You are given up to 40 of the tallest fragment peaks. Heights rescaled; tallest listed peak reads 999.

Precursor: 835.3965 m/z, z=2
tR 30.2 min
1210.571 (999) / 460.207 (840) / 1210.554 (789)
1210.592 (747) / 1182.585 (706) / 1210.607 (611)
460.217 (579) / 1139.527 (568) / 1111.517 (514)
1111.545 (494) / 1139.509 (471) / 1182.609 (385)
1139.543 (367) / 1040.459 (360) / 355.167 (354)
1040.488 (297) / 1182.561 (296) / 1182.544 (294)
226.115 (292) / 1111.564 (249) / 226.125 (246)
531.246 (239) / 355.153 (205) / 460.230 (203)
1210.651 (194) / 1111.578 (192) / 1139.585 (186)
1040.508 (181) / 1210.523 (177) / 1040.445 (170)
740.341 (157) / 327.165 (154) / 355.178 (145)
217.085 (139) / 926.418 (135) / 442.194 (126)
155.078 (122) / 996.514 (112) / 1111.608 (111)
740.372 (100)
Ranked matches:
#1 DSRSFFWNVAPGAES [0.90]
Elemental formula: C75H104N20O24 | Error: +15.1 ppm | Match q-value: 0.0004 | Source protein: Nicastrin (NCSTN, Q92542) | Location: 283-297 | Protein's organism: Homo sapiens | Neutral mass: 1668.778 Da | Order taken from the database: D1-F6, P11-S15
Annotated peaks: 460.207 -> y5; 531.246 -> y6 +A; 740.341 -> b6; 926.418 -> b7 +W; 1040.459 -> b8 +N; 1139.527 -> b9 +V; 1210.571 -> b10 +A; 217.085 -> y2-18; 442.194 -> y5-18; 1111.545 -> a9; 1182.585 -> a10; 355.167 -> internal PGAE

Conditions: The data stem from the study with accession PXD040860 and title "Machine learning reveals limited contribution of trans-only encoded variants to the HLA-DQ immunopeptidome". The sample is from Homo sapiens. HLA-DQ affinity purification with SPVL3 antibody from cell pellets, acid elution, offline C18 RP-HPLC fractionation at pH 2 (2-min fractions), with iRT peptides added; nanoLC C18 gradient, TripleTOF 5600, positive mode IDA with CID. Sample conditions: run type: fraction series; strain: IHW09060; material: HLA-homozygous B lymphoblastoid cells; medium: RPMI with 15% fetal bovine serum and sodium pyruvate; extract: HLA-DQ-bound peptides (SPVL3 antibody affinity eluate); fraction: RP-HPLC fraction 23. Proteolytic digestion was not part of the sample preparation. These spectra were measured on TripleTOF 5600.